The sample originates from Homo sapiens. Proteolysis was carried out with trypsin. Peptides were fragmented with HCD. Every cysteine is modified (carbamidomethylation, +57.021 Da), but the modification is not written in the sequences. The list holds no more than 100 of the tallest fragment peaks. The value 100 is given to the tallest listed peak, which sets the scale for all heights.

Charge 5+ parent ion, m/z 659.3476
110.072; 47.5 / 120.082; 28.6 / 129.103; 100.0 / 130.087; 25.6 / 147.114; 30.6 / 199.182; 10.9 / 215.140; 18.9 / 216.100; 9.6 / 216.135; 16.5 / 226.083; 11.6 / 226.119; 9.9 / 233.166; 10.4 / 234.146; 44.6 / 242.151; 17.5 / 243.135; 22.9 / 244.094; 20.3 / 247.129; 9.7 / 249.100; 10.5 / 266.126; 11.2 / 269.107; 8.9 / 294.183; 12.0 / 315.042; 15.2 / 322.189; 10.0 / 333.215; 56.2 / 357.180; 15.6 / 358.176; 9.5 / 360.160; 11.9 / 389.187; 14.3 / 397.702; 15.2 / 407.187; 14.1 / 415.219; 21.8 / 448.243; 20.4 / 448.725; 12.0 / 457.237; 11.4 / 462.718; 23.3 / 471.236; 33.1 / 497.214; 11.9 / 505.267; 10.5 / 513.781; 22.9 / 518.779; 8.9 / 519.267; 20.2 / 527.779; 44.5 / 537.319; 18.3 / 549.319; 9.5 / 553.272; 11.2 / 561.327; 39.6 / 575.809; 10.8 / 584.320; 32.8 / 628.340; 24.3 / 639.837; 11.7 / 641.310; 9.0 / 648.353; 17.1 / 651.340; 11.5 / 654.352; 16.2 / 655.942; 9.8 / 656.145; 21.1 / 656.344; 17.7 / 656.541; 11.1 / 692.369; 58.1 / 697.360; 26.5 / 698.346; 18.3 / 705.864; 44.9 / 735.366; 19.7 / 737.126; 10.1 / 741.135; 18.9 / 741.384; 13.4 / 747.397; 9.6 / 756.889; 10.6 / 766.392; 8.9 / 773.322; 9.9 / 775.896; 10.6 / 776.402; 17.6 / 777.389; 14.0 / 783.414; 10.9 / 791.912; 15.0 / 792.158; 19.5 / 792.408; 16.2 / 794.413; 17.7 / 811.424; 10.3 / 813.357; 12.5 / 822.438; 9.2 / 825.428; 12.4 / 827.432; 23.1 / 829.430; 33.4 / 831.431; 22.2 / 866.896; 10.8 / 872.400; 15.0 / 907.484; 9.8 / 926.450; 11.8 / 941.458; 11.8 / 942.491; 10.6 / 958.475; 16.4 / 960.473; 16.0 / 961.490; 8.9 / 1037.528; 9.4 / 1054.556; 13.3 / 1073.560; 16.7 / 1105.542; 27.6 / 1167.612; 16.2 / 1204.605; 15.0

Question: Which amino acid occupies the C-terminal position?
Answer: K, lysine.

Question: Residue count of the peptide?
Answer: The peptide has 28 residues.

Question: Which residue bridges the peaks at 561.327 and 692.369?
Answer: Measured gap 131.042 versus residue mass 131.040: a match to methionine (M).

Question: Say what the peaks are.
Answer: y1 (147.114); y2 (234.146); y3 (333.215); y4 (448.243); y5 (561.327); y6 (692.369); y7 (829.430); y7++ (415.219); y8 (958.475); y9 (1105.542); y9++ (553.272); y10 (1204.605); y12++ (735.366); y13++ (791.912); y14++ (827.432); y16+++ (628.340); b7++ (397.702); b8 (941.458); b8++ (471.236); b9 (1054.556); b9++ (527.779); b10++ (584.320); b11++ (648.353); b12++ (705.864); b17+++ (654.352); y1-H2O (129.103); y1-NH3 (130.087); y7-H2O (811.424); b2-H2O (226.119); b7-NH3++ (389.187); b8-NH3++ (462.718); b9-NH3 (1037.528); b9-H2O++ (518.779); b9-NH3++ (519.267); b10-NH3++ (575.809); b11-NH3++ (639.837); b12-NH3++ (697.360); a2 (216.135); p-NH3^5 (655.942); int QD-CO (216.100); int LQ (242.151); int QD (244.094); int HQ (266.126); int HM (269.107); int ALH (322.189); int LQD (357.180); int MLD (360.160); imm(H) (110.072); imm(F) (120.082); p-NH3^5 isotope (656.145); p-NH3^5 2nd isotope (656.344); p-NH3^5 3rd isotope (656.541); y13++ isotope (792.408)

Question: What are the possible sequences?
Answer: KDGERHAFILQDTKALHQVFEHMLDVSK
Confidence: near certain, 99%